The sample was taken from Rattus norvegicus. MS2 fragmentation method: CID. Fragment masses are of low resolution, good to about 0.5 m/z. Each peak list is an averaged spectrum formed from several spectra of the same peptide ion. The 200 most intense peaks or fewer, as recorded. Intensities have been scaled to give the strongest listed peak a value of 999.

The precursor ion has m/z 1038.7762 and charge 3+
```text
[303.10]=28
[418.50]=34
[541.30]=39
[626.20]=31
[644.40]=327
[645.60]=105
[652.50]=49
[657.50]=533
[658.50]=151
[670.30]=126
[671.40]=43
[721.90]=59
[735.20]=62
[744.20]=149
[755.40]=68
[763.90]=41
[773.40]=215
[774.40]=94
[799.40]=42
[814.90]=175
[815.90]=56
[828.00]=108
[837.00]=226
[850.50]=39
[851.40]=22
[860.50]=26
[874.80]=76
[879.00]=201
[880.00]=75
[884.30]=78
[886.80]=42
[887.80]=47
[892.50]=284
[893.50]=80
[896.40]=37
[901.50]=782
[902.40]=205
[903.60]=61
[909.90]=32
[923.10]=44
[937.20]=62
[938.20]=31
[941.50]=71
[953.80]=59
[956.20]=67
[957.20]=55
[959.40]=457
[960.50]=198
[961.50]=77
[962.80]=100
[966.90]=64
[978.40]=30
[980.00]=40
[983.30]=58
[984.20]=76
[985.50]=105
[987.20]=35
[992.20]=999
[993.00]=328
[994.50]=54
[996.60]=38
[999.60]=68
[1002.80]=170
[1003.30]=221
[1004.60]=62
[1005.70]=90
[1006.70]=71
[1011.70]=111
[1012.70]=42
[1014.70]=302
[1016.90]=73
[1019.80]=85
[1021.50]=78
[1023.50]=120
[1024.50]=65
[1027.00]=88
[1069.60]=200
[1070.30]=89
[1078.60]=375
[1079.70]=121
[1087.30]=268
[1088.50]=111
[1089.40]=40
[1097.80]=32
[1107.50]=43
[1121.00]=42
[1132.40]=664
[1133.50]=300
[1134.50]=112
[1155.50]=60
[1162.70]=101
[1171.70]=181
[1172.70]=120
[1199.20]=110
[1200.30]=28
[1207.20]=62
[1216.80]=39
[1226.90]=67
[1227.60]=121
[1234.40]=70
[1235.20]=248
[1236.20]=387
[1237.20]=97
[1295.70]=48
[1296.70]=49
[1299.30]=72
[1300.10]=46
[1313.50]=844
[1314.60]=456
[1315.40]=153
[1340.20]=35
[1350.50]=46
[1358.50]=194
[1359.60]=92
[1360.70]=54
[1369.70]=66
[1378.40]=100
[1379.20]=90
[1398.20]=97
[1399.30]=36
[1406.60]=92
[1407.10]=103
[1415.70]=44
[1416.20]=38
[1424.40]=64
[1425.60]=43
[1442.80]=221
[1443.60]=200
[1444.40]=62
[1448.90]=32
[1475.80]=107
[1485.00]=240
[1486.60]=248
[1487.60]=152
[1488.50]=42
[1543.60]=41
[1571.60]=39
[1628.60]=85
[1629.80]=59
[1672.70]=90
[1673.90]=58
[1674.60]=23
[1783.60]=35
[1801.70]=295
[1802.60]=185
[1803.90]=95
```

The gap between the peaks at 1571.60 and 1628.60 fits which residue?
With a residue mass of 57.02, glycine (G) matches the gap of 57.00.

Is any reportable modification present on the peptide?
No.

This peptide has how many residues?
The peptide is 30 residues long.

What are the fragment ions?
303.10 y3 | 644.40 y6 | 773.40 y7 | 959.40 y9 | 1087.30 y11 | 1313.50 y13 | 657.50 y13(2+) | 1571.60 y15 | 1628.60 y16 | 814.90 y16(2+) | 850.50 y17(2+) | 879.00 y18(2+) | 992.20 y20(2+) | 1121.00 y22(2+) | 1199.20 y23(2+) | 1378.40 y27(2+) | 1003.30 b9 | 1132.40 b10 | 1358.50 b12 | 1415.70 b13 | 1486.60 b14 | 1543.60 b15 | 1672.70 b16 | 837.00 b16(2+) | 1801.70 b17 | 901.50 b17(2+) | 1014.70 b19(2+) | 1078.60 b21(2+) | 1171.70 b23(2+) | 1236.20 b24(2+) | 1406.60 b27(2+) | 1485.00 b29(2+) | 755.40 y7-H2O | 985.50 b9-H2O | 828.00 b16-H2O(2+) | 892.50 b17-H2O(2+) | 1162.70 b23-H2O(2+) | 1475.80 b29-H2O(2+) | 1069.60 b21-H2O(2+) or y11-H2O | 1442.80 y28(2+) or y14 | 645.60 y6 isotope | 774.40 y7 isotope | 960.50 y9 isotope | 1088.50 y11 isotope | 1133.50 b10 isotope | 1314.60 y13 isotope | 1359.60 b12 isotope | 1487.60 b14 isotope | 1802.60 b17 isotope

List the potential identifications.
TEEGTEAREEPEGAGEEPEGAGEEPEDGVK
Assignment confidence: 0.99